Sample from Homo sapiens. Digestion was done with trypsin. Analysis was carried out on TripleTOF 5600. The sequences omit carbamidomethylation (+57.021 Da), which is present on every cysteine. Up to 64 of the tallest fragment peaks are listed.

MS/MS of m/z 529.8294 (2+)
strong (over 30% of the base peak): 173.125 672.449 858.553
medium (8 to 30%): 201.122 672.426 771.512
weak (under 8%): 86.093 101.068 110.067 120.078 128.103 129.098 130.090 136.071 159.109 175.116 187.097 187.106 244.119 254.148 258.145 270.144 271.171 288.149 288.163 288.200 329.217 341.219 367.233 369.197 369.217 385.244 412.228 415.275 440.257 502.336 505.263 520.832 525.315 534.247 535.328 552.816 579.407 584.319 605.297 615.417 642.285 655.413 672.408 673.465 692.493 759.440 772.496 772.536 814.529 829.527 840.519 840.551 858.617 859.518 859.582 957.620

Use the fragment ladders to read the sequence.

Precursor: m/z 529.8294; charge: 2+; neutral mass: 1057.644 Da.

y fragments, read from the C-terminus, starting with one water and one proton (19.018):
y1 175.116: +156.098 = R
y2 288.200: +113.084 = L/I
y4 502.336: +214.136 = tentatively L/I + T, order unknown
y5 615.417: +113.081 = L/I
y6 672.449: +57.032 = G
y7 771.512: +99.063 = V
y8 858.553: +87.041 = S
y9 957.620: +99.067 = V
Beyond the last y ion, up to the whole peptide (MH+): 101.03 = T

Partial sequence: TVSVGL[214.136]LR. I and L are not distinguished.

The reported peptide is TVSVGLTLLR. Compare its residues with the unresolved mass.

214.136 Da is TL, whose residues add up to 214.132.
The peptide's calculated mass is 1057.650 Da.

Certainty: secure, 99%
Assignments: 858.553 [y8], 173.125 [a2], 672.449 [y6], 201.122 [b2], 771.512 [y7], 270.144 [b3-18], 502.336 [y4], 615.417 [y5], 175.116 [y1], 369.217 [b4-18], 520.832 [precursor-18^2], 271.171 [y2-17], 385.244 [internal-GLTL], 840.519 [y8-18], 288.200 [y2], 957.620 [y9], 655.413 [y6-17]